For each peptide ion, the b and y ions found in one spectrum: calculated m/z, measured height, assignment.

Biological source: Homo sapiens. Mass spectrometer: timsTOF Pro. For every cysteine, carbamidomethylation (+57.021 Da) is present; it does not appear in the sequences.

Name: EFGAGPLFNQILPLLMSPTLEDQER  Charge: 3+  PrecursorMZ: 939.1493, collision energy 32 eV
BEGIN PEAKS
1. 494.241, 99 y8(2+)
2. 547.247, 31 y4
3. 603.277, 29 y10(2+)
4. 676.290, 30 y5
5. 764.887, 54 y13(2+)
6. 819.404, 78 b8
7. 821.429, 43 y14(2+)
8. 877.971, 32 y15(2+)
9. 933.446, 100 b9
10. 987.474, 23 y8
11. 1074.506, 52 y9
12. 1174.589, 42 b11
13. 1205.547, 22 y10
14. 1287.673, 39 b12
15. 1528.768, 19 y13
END PEAKS

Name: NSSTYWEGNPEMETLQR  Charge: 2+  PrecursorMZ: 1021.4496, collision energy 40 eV
BEGIN PEAKS
1. 646.352, 87 y5
2. 739.305, 66 b6
3. 906.435, 19 y7
4. 925.369, 100 b8
5. 1003.488, 55 y8
6. 1039.412, 71 b9
7. 1117.531, 28 y9
END PEAKS

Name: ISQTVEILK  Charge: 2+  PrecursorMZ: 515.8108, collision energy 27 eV
BEGIN PEAKS
1. 201.123, 55 b2
2. 702.440, 50 y6
3. 771.425, 44 b7
4. 830.498, 100 y7
5. 917.530, 88 y8
END PEAKS

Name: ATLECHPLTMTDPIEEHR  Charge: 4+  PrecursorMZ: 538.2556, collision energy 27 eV
BEGIN PEAKS
1. 312.178, 26 y2
2. 390.704, 72 y6(2+)
3. 441.220, 37 y3
4. 448.217, 41 y7(2+)
5. 498.741, 71 y8(2+)
6. 570.263, 30 y4
7. 614.785, 42 y10(2+)
8. 683.347, 4 y5
9. 685.808, 34 b12(2+)
10. 712.308, 29 b6
11. 780.400, 100 y6
12. 788.383, 39 y13(2+)
13. 855.397, 20 b15(2+)
14. 895.427, 4 y7
15. 932.919, 26 y15(2+)
16. 996.474, 6 y8
17. 1023.493, 24 b9
18. 1228.563, 11 y10
19. 1370.608, 8 b12
END PEAKS

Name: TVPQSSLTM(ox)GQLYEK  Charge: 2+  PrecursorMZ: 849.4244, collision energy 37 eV
BEGIN PEAKS
1. 439.219, 99 y3
2. 513.267, 58 b5
3. 552.303, 67 y4
4. 680.361, 48 y5
5. 713.383, 100 b7
6. 737.383, 82 y6
7. 884.418, 24 y7
8. 985.466, 42 y8
9. 1018.487, 54 b10
10. 1098.550, 25 y9
11. 1400.673, 72 y12
END PEAKS

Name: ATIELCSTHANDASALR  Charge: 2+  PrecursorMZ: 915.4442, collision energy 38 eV
BEGIN PEAKS
1. 288.203, 52 y2
2. 359.240, 100 y3
3. 415.219, 89 b4
4. 446.272, 85 y4
5. 517.309, 71 y5
6. 528.303, 47 b5
7. 688.333, 64 b6
8. 746.379, 76 y7
9. 775.365, 75 b7
10. 817.416, 62 y8
11. 954.475, 20 y9
12. 1013.472, 75 b9
13. 1142.555, 43 y11
14. 1302.586, 45 y12
15. 1313.579, 42 b12
16. 1415.670, 50 y13
END PEAKS

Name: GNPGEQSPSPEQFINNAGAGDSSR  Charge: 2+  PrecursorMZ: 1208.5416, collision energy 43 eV
BEGIN PEAKS
1. 521.231, 95 y5
2. 583.247, 67 b6
3. 834.370, 85 y9
4. 948.413, 35 y10
5. 1208.518, 100 b12
6. 1208.565, 23 y12
END PEAKS

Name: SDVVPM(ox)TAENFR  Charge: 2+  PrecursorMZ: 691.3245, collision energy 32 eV
BEGIN PEAKS
1. 302.135, 100 b3
2. 401.203, 81 b4
3. 498.256, 30 b5
4. 565.273, 19 y4
5. 737.358, 38 y6
6. 746.339, 38 b7
7. 817.376, 44 b8
8. 884.393, 53 y7
9. 981.446, 77 y8
10. 1080.514, 6 y9
END PEAKS